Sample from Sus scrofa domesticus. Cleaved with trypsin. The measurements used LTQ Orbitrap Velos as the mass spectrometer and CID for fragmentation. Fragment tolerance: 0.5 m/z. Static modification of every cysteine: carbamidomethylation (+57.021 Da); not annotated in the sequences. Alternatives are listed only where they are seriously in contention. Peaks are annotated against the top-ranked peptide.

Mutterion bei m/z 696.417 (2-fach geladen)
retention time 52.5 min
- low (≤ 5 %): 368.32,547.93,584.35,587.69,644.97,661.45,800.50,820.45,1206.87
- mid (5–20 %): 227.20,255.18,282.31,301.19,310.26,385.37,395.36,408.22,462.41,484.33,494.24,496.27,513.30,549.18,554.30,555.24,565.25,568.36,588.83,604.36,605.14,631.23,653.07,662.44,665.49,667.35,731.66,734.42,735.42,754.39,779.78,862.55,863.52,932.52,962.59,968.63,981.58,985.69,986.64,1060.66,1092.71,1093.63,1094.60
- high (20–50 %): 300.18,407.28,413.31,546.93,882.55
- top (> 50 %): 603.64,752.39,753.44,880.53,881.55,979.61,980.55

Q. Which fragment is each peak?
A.
310.26 y2 +YK
407.28 y3 +P
554.30 y4 +F
752.39 y6 +PT
880.53 y7 +K
979.61 y8 +V
1092.71 y9 +L
546.93 y9++
603.64 y10++ +L
653.07 y11++ +V
300.18 b3 +SVL
413.31 b4 +L
985.69 b9
734.42 y6-H2O
862.55 y7-H2O
962.59 y8-NH3
282.31 b3-H2O
395.36 b4-H2O
494.24 b5-H2O
968.63 b9-NH3
385.37 a4

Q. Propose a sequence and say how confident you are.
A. {"SVLLVKPTFPYK": "almost certain, 99%"}